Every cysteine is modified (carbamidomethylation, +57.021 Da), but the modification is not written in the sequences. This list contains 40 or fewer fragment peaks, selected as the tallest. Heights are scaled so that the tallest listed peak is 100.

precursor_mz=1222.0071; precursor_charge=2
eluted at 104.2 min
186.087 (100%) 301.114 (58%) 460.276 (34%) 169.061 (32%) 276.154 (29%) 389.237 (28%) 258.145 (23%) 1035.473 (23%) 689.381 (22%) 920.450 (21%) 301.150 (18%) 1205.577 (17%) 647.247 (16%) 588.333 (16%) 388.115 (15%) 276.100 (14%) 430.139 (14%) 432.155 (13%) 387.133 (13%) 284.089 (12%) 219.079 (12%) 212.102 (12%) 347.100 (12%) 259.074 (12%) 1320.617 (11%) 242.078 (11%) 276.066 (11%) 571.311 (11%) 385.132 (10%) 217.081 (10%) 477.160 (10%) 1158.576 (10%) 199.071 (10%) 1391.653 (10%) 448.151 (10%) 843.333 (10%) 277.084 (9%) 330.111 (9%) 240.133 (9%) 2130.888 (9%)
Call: NADMSEEM[Oxidation]QADAVDCATQALEK
P(correct): 80%
Lower-ranked matches: NADM[Oxidation]SEEMQADAVDCATQALEK 20%
Same sequence; the site is what is uncertain.
Source protein: Dynein 8 kDa light chain, flagellar outer arm (Q39580)
Protein positions: 12-33
Species: Chlamydomonas reinhardtii
Measured neutral mass: 2442.000 Da
Ions assigned (best match): 276.154 y2, 389.237 y3, 460.276 y4, 588.333 y5, 689.381 y6, 920.450 y8, 1035.473 y9, 1205.577 y11, 1320.617 y12, 1391.653 y13, 186.087 b2, 301.114 b3, 432.155 b4, 258.145 y2-H2O, 571.311 y5-NH3, 169.061 b2-NH3, 284.089 b3-NH3, 199.071 internal SE-H2O, 217.081 internal SE, 219.079 internal MS, 259.074 internal EM[Oxidation]-H2O, 276.066 internal DC, 276.100 internal M[Oxidation]Q, 277.084 internal EM[Oxidation], 301.150 internal ATQ, 347.100 internal DCA, 448.151 internal DCAT

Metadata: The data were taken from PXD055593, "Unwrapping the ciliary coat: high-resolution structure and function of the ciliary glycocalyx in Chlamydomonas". Sample species: Chlamydomonas reinhardtii. The study characterises the ciliary glycocalyx of Chlamydomonas reinhardtii, whose main component is the mucin-like glycoprotein FMG1B, using cryo-EM, cryo-ET and proteomics, and compares wild type with fmg1b and fmg1a-fmg1b mutants. The runs deposited here are in-source CID LC-MS/MS analyses of isolated cilia from the wild-type strain, used to identify N-glycosites of FMG1B. Recorded for this sample: strain: M32; genotype: wild type; material: isolated cilia. Cleaved with trypsin. MS2 spectra: HCD, acquired on Q Exactive HF.